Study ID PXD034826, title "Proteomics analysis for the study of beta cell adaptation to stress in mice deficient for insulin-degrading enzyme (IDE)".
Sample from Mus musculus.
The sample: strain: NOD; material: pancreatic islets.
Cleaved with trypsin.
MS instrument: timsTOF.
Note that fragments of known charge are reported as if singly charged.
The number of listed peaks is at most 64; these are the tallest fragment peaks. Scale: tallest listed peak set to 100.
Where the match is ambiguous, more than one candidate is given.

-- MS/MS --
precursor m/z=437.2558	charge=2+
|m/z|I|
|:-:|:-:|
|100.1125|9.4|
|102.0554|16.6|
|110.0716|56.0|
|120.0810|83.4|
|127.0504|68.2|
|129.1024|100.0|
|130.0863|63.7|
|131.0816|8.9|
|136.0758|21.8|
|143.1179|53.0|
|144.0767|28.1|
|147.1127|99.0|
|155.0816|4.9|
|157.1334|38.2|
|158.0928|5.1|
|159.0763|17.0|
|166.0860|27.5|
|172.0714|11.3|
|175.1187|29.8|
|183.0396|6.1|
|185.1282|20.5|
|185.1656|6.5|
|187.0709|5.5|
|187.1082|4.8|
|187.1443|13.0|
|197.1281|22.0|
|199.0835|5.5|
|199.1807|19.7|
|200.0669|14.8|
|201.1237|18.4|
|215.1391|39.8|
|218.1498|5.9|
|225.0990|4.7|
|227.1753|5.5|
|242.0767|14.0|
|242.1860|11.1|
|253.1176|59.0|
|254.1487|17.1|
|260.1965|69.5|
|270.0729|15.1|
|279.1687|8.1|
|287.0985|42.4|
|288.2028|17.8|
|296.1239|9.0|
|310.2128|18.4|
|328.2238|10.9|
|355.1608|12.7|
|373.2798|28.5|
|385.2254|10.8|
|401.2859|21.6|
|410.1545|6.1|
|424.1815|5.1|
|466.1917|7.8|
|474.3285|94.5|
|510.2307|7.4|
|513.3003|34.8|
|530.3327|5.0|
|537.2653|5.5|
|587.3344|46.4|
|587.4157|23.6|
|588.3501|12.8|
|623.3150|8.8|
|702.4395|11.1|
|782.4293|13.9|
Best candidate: [Carbamidomethyl]-NDITLLK
Reliability: high
Runners-up: -
Modifications: carbamidomethylation on the N-terminus | Molecular formula: C38H68N10O13 | Monoisotopic mass: 872.4967 Da | Precursor mass error: +0.4 ppm | Explained intensity: 40% | Backbone bonds with an ion: 6 of 6 | Measured neutral mass: 872.497 Da
Peak assignments: {"129.1024": "y1-18", "147.1127": "y1", "474.3285": "y4", "260.1965": "y2", "130.0863": "y1-17", "287.0985": "b2", "373.2798": "y3", "144.0767": "a1", "587.4157": "y5", "310.2128": "internal-ITL-18", "270.0729": "b2-17", "172.0714": "b1", "242.1860": "y2-18", "702.4395": "y6", "328.2238": "internal-ITL"}